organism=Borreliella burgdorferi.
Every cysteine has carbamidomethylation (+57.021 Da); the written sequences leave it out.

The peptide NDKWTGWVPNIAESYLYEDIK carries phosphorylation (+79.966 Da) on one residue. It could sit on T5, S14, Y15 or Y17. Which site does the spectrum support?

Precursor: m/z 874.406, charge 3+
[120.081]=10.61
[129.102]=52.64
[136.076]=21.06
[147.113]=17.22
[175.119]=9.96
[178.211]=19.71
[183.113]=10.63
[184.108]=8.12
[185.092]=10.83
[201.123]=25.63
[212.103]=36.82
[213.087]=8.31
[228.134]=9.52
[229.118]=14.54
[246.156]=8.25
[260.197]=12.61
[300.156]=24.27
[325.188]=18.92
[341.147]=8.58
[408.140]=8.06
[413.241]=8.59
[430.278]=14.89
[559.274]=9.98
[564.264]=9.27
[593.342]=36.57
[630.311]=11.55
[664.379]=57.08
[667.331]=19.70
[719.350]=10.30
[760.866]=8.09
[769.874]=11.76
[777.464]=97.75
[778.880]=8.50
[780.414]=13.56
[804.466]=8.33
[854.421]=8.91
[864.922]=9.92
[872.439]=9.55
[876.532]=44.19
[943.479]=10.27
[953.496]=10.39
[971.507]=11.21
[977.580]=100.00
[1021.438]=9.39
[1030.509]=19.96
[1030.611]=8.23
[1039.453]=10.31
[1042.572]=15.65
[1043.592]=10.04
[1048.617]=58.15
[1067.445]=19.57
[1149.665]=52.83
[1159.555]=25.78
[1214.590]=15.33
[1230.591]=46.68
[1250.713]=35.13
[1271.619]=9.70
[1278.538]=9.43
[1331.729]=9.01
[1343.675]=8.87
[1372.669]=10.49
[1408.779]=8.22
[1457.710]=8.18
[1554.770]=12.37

The peptide is NDKWT[+79.9663]GWVPNIAESYLYEDIK, with the modification on T5. The observation of b8 at 1067.445, y9 at 1159.555 and y10 at 1230.591 is consistent with T5 and inconsistent with S14. The signal assigned to b8 at 1067.445, y9 at 1159.555 and y10 at 1230.591 is compatible with T5 and not with Y15. The ions y5 at 667.331, y9 at 1159.555 and y10 at 1230.591 fit T5 and not Y17.

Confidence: 99%
Matched peaks: y1-H2O (129.102), immonium Y (136.076), y1 (147.113), y2 (260.197), internal PNI (325.188), b3-NH3 (341.147), internal YED (408.140), y5 (667.331), y6 (780.414), y7 (943.479), y8 (1030.509), a8 (1039.453), b8 (1067.445), y9 (1159.555), y10 (1230.591), b10 (1278.538), y11 (1343.675), y12 (1457.710), y13 (1554.770)